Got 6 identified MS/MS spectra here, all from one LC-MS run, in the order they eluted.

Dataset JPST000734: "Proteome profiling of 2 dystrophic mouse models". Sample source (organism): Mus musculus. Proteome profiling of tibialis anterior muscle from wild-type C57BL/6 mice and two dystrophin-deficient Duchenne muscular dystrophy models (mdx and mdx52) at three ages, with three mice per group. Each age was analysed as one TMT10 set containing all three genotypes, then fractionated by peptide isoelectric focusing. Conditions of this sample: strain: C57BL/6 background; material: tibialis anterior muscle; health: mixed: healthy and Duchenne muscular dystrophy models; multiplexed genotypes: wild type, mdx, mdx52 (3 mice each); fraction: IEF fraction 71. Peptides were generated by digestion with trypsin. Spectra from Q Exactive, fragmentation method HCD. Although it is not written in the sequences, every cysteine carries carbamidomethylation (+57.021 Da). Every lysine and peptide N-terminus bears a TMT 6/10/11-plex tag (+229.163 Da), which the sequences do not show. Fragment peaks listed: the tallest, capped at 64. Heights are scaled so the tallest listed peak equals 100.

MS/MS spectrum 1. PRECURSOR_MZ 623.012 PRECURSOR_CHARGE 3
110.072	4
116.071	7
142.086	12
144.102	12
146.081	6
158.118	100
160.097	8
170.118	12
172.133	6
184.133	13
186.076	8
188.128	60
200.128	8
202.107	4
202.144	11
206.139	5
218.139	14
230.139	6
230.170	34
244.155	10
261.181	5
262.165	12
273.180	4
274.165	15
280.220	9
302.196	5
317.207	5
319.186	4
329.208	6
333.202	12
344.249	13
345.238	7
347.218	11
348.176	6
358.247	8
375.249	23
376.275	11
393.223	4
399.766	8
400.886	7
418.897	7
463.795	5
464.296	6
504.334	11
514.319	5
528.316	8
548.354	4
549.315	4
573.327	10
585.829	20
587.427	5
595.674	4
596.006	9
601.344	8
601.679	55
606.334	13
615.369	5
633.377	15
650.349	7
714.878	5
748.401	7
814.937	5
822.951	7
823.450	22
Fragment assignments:
y(1)+ +K: 376.28
y(2)+ +Q: 504.33
y(3)+ +E: 633.38
y(4)+ +D: 748.40
b(1)+ +K: 587.43
b(2)++ +Q: 358.25
y(2)-NH3++: 244.16
y(3)-H2O+: 615.37
prec-CH4SO+++: 601.68
intact tag: 230.17
Interpretation: KQM[+15.9949]QEDEQK (highly likely)
Modified residues: oxidation on M3 | Cleavages seen: 6 of 8 | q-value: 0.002 | From protein: Paralemmin-1 (Palm, Q9Z0P4) | Measured neutral mass: 1866.014 Da

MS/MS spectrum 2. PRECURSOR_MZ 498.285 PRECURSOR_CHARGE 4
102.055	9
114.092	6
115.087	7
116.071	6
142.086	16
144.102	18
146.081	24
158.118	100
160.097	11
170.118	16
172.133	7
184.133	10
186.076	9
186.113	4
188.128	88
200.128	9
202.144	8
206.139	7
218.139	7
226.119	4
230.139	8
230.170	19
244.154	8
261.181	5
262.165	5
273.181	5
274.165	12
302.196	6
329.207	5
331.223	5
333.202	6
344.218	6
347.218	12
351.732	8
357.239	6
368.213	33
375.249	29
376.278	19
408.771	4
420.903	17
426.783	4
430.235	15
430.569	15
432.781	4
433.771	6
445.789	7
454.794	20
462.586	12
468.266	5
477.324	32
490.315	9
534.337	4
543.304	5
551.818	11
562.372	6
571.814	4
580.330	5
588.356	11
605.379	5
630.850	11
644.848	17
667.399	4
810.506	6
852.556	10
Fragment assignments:
y(1)+ +K: 376.28
y(2)+ +T: 477.32
y(3)+ +Q: 605.38
b(2)++ +KD: 351.73
b(5)++ +RED: 551.82
b(5)+++: 368.21
b(6)++ +G: 580.33
b(7)++ +E: 644.85
b(7)+++: 430.24
b(8)+++ +P: 462.59
y(3)-NH3+: 588.36
b(5)-NH3++: 543.30
b(6)-NH3++: 571.81
Imm-E: 102.06
intact tag: 230.17
b(7)+++ isotope: 430.57
Interpretation: KDREDGEPQTK (almost certain)
Modified residues: only the fixed ones | Cleavages seen: 7 of 10 | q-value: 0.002 | From protein: Coiled-coil domain-containing protein 12 (Ccdc12, Q8R344) | Measured neutral mass: 1989.111 Da

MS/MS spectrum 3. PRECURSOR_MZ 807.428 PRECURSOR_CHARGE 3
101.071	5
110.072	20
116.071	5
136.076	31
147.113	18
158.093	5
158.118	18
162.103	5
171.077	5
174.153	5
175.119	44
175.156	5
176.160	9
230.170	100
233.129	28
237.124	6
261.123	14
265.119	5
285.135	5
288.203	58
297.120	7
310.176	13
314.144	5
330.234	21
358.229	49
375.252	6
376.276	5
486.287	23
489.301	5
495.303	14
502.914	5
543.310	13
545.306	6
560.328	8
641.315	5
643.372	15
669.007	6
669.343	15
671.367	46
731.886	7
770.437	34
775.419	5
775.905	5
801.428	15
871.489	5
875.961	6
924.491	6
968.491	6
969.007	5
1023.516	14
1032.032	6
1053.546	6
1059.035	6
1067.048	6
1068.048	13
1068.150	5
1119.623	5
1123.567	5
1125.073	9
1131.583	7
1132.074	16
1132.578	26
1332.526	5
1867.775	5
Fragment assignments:
y(1)+ +R: 175.12
y(2)+ +L: 288.20
y(4)+ +QE: 545.31
y(6)++ +SK: 495.30
y(10)++: 731.89
y(16)++: 1032.03
b(1)+ +Q: 358.23
b(2)+ +Q: 486.29
b(3)+ +G: 543.31
b(4)+ +Q: 671.37
b(5)+ +V: 770.44
b(6)+ +T: 871.49
b(15)++: 1067.05
y(1)-NH3+: 158.09
y(16)-NH3++: 1023.52
a(1)+: 330.23
a(4)+: 643.37
prec-H2O+++: 801.43
internal QGQ: 314.14
Imm-Q: 101.07
intact tag: 230.17
Interpretation: QQGQVTSNTEESKQELR (almost certain)
Modified residues: only the fixed ones | Cleavages seen: 11 of 16 | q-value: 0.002 | From protein: Xin actin-binding repeat-containing protein 2 (Xirp2, Q4U4S6) | Measured neutral mass: 2419.262 Da

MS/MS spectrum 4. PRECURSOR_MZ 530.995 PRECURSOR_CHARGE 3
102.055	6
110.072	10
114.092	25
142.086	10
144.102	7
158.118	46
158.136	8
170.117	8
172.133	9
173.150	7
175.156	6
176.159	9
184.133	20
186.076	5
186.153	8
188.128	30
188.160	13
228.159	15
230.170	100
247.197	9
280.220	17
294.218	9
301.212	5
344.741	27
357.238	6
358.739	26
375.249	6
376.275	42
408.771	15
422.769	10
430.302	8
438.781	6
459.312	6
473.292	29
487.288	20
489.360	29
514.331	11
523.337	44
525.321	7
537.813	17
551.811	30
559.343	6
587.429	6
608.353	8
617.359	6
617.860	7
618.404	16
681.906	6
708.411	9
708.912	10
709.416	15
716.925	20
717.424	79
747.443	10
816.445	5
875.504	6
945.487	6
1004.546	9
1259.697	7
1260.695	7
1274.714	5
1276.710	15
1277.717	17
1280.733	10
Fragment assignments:
y(1)+ +K: 376.28
y(2)+ +L: 489.36
y(3)+ +E: 618.40
y(4)+ +E: 747.44
y(5)+ +Q: 875.50
y(6)+ +E: 1004.55
b(1)+ +K: 587.43
b(1)++: 294.22
b(2)++ +E: 358.74
b(3)++ +Q: 422.77
b(4)++ +E: 487.29
b(5)++ +E: 551.81
b(6)++ +L: 608.35
prec-NH3+++: 525.32
Imm-E: 102.06
intact tag: 230.17
Interpretation: KEQEELK (almost certain)
Modified residues: only the fixed ones | Cleavages seen: 6 of 6 | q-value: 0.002 | From protein: U2 snRNP-associated SURP motif-containing protein (U2surp, Q6NV83) | Measured neutral mass: 1589.963 Da

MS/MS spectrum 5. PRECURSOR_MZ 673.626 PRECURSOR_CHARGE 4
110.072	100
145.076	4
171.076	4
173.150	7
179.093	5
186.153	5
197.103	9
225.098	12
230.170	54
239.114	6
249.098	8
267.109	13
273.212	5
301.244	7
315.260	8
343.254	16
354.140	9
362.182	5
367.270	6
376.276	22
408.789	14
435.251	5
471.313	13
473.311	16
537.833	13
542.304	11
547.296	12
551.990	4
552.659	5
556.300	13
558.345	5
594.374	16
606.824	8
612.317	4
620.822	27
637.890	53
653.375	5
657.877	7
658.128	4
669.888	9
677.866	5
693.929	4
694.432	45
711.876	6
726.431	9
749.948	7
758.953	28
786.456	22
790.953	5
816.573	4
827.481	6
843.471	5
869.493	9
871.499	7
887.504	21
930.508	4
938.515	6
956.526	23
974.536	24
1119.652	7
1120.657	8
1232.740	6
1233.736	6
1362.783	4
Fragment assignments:
y(1)+ +K: 376.28
y(2)++ +K: 367.27
y(7)++: 669.89
y(8)++ +I: 726.43
y(9)++ +E: 790.95
b(1)+ +I: 343.25
b(2)+ +Q: 471.31
b(3)+ +S: 558.35
b(5)+ +DL: 786.46
b(6)+ +T: 887.50
b(7)+ +S: 974.54
b(8)++ +H: 556.30
b(9)++ +E: 620.82
y(3)-CH4SO+: 816.57
y(6)-H2O+: 1233.74
y(7)-CH4SO++: 637.89
y(8)-CH4SO++: 694.43
y(9)-CH4SO++: 758.95
b(6)-H2O+: 869.49
b(7)-H2O+: 956.53
b(8)-H2O++: 547.30
b(11)-H2O++: 711.88
a(1)+: 315.26
internal SH-CO: 197.10
internal SH: 225.10
internal HE-CO: 239.11
internal HE-H2O: 249.10
internal HE: 267.11
internal SHE: 354.14
Imm-H: 110.07
intact tag: 230.17
Interpretation: IQSDLTSHEISLEEM[+15.9949]KK (almost certain)
Modified residues: oxidation on M15 | Cleavages seen: 11 of 16 | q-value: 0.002 | From protein: Dystrophin (Dmd, P11531) | Measured neutral mass: 2690.475 Da

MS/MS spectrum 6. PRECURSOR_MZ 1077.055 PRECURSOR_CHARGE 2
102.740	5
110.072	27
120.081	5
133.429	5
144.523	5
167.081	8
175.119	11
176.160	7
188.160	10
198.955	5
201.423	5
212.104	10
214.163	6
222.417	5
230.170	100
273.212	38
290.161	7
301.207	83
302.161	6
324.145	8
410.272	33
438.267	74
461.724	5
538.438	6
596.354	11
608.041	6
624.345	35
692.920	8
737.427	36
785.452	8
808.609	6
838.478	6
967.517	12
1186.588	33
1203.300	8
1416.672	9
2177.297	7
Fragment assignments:
y(1)+ +R: 175.12
y(10)+: 1186.59
y(12)+ +TE: 1416.67
b(1)+ +A: 301.21
b(2)+ +H: 438.27
b(3)+ +W: 624.35
b(4)+ +L: 737.43
b(5)+ +T: 838.48
b(6)+ +E: 967.52
a(1)+: 273.21
a(2)+: 410.27
a(3)+: 596.35
internal PN: 212.10
internal HW: 324.15
Imm-H: 110.07
Imm-F: 120.08
intact tag: 230.17
Interpretation: AHWLTEPNPNAEELFR (highly likely)
Modified residues: only the fixed ones | Cleavages seen: 7 of 15 | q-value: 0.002 | From protein: Ryanodine receptor 1 (Ryr1, E9PZQ0) | Measured neutral mass: 2152.095 Da